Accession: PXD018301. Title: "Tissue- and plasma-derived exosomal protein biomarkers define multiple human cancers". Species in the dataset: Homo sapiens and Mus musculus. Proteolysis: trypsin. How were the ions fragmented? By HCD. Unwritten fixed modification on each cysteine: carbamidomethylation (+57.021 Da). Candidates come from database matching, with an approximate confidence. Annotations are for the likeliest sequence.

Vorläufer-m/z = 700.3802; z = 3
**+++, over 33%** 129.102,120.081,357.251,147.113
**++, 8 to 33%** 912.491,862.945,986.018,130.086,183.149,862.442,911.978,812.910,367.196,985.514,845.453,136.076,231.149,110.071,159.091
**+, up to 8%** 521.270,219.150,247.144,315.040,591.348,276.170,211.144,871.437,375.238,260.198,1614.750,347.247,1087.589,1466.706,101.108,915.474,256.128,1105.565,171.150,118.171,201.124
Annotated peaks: 101.11 a1 | 120.08 imm(F) | 129.10 y1-H2O | 130.09 y1-NH3 | 136.08 imm(Y) | 147.11 y1 | 183.15 internal-PL-CO | 211.14 internal-PL | 219.15 internal-FV-CO | 247.14 internal-FV | 260.20 y2 | 276.17 b2 | 347.25 a3 | 357.25 y3 | 375.24 b3 | 591.35 y5 | 812.91 y13++ | 862.44 y14++ | 862.95 y14++ isotope | 871.44 b14++ | 911.98 y15++ | 985.51 y16++ | 986.02 y16++ isotope
Potential peptides:
1. KFVVYEVLREDEFSPLK as its M+1 isotope, probability 90%
PTMs: none | Theoretical neutral mass: 2097.1146 Da | Bonds covered: 8 of 16 | Order taken from the database: Y5-E12, F13-S14